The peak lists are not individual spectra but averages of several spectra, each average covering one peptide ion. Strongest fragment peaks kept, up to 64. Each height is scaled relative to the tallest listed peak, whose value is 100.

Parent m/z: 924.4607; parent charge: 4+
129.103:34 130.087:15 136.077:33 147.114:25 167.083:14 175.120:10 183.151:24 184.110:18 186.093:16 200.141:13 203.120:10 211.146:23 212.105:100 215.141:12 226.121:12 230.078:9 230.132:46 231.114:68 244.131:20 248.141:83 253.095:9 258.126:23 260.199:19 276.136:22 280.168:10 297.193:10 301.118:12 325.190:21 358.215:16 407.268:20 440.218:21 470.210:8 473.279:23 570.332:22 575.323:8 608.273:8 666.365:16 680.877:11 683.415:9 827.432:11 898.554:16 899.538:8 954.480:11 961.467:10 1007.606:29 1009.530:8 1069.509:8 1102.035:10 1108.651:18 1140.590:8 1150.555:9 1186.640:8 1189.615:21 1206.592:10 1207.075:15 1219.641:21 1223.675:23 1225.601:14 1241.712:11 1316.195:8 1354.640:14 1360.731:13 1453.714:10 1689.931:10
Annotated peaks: 147.114 [y1], 260.199 [y2], 407.268 [y3], 570.332 [y4], 683.415 [y5], 1007.606 [y8], 1108.651 [y9], 1223.675 [y10], 1360.731 [y11], 680.877 [y11^2], 1316.195 [y23^2], 1140.590 [y30^3], 1189.615 [y31^3], 276.136 [b2], 129.103 [y1-H2O], 130.087 [y1-NH3], 258.126 [b2-H2O], 470.210 [b4-NH3], 248.141 [a2], 325.190 [PNI internal], 440.218 [PNID internal], 136.077 [imm Y]
Call: QFPNIDN(+0.98)AYMELGTNRADAVLHDTPNILYFIK
Est. probability: 35%
Alternative assignments: QFPN(+0.98)IDNAYMELGTNRADAVLHDTPNILYFIK, 25%; QFPNIDNAYMELGTN(+0.98)RADAVLHDTPNILYFIK, 25%
The site of the modification is ambiguous.
Protein: Glutamine-binding periplasmic protein (glnH, P0AEQ3)
Residues: 157-188
Species: Escherichia coli

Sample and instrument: Species of origin: Escherichia coli. Peptide fragmentation: HCD.